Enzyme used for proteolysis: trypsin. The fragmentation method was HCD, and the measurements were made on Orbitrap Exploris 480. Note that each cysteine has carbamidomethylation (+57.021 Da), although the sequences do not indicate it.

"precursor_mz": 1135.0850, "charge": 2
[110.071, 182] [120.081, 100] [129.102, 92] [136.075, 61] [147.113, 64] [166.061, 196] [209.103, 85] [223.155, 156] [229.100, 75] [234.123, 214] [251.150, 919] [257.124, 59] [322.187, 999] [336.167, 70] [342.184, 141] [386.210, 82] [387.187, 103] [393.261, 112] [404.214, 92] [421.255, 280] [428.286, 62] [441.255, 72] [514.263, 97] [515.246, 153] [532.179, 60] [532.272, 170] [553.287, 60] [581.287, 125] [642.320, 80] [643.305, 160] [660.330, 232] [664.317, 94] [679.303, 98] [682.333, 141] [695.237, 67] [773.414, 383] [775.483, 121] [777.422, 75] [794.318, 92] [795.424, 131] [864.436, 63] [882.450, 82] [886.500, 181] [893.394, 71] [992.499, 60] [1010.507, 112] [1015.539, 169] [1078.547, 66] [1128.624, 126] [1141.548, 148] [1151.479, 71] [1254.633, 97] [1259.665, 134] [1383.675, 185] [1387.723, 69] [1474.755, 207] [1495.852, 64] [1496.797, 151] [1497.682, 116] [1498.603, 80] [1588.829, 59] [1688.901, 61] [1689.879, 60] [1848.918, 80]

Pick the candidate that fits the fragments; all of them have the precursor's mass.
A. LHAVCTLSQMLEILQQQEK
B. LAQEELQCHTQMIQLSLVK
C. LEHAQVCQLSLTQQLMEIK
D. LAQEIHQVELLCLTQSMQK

Chosen: A (LHAVCTLSQMLEILQQQEK).

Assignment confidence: 0.99
Peak identities: 110.071 = Imm-H; 129.102 = y1-H2O; 147.113 = y1; 209.103 = int. HA; 223.155 = a2; 251.150 = b2; 257.124 = int. QQ; 322.187 = b3; 387.187 = y3-NH3; 393.261 = a4; 404.214 = y3; 421.255 = b4; 514.263 = y4-H2O; 515.246 = y4-NH3; 532.272 = y4; 553.287 = a5; 581.287 = b5; 642.320 = y5-H2O; 643.305 = y5-NH3; 660.330 = y5; 664.317 = b6-H2O; 682.333 = b6; 773.414 = y6; 795.424 = b7; 864.436 = b8-H2O; 882.450 = b8; 886.500 = y7; 992.499 = b9-H2O; 1010.507 = b9; 1015.539 = y8; 1078.547 = y18(2+); 1128.624 = y9; 1141.548 = b10; 1254.633 = b11; 1259.665 = y10; 1383.675 = b12; 1387.723 = y11; 1474.755 = y12; 1688.901 = y14; 1848.918 = y15